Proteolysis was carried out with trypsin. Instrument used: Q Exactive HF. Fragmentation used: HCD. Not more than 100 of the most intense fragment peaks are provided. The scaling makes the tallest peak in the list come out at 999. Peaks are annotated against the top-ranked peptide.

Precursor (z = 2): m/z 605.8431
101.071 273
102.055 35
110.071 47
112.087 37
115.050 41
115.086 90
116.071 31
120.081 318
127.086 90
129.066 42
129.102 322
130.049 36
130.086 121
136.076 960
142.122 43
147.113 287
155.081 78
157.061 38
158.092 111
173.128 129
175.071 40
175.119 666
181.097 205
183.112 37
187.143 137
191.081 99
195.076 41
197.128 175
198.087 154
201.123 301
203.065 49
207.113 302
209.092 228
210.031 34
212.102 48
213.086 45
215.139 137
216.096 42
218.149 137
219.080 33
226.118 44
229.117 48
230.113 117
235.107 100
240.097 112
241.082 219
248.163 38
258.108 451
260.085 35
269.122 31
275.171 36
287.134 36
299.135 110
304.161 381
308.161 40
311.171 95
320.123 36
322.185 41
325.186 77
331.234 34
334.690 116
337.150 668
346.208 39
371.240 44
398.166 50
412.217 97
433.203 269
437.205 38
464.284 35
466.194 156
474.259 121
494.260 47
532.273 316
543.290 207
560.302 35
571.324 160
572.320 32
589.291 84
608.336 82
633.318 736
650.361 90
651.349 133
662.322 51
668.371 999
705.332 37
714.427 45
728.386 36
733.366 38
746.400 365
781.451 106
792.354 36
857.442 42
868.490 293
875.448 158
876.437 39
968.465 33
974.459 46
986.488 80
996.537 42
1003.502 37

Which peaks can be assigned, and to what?
mz,ion
175.119,y1
304.161,y2
571.324,y5
668.371,y6
334.690,y6^2
781.451,y7
868.490,y8
996.537,y9
215.139,b2
158.092,y1-17
287.134,y2-17
650.361,y6-18
651.349,y6-17
197.128,b2-18
325.186,b3-18
412.217,b4-18
187.143,a2
494.260,internal-PPGLE
101.071,immonium Q
102.055,immonium E
112.087,immonium R-17

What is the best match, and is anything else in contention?
LTQSLPPGLER - secure

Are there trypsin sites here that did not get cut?
Zero missed sites.

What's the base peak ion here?
Peak m/z 668.371 -> y6: the last 6 residues (PPGLER), charge 1+.

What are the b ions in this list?
b2.